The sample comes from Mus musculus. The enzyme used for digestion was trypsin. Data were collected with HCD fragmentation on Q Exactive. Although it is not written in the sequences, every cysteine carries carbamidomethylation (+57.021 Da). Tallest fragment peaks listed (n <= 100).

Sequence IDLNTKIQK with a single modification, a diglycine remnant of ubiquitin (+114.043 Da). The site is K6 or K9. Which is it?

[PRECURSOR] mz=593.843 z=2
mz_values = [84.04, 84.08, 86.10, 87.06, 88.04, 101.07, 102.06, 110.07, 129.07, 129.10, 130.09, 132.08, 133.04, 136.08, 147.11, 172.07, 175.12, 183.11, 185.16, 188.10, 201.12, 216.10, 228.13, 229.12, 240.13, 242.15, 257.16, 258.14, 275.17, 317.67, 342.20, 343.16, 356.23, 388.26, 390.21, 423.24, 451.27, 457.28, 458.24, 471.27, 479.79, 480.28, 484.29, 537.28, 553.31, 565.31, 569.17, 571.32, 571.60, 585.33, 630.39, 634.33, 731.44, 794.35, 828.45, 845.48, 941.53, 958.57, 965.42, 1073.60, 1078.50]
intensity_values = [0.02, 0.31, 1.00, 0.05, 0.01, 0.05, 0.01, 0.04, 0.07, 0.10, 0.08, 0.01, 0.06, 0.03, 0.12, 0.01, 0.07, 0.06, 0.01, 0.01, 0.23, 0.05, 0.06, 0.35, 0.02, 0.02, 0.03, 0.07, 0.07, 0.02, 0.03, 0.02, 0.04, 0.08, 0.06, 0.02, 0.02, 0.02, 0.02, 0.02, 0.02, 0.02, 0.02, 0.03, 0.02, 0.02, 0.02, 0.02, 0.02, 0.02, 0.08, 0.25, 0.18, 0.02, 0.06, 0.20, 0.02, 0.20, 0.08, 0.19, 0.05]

K6, not K9, is consistent with y1 at 147.11, y2 at 275.17 and y3 at 388.26. K6 is the modified position, so the peptide reads IDLNTK(gg)IQK.

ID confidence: confident, 99%
Assigned peaks:
mz,ion
84.04,imm(Q-NH3)
84.08,imm(K-NH3)
86.10,imm(L/I)
87.06,imm(N)
88.04,imm(D)
101.07,imm(Q)
129.10,y1-H2O
130.09,y1-NH3
147.11,y1
188.10,internal NT-CO
201.12,a2
216.10,internal NT
228.13,internal LN
229.12,b2
242.15,internal IQ
257.16,y2-H2O
258.14,y2-NH3
275.17,y2
342.20,b3
343.16,internal DLN
356.23,internal K(gg)I
388.26,y3
423.24,y6++
457.28,internal TK(gg)I
458.24,internal NTK(gg)
471.27,y7-NH3++
479.79,y7++
480.28,y7++ isotope
484.29,internal K(gg)IQ
571.32,internal LNTK(gg)
585.33,precursor-NH3++
630.39,y4
731.44,y5
828.45,y6-NH3
845.48,y6
941.53,y7-NH3
958.57,y7
1073.60,y8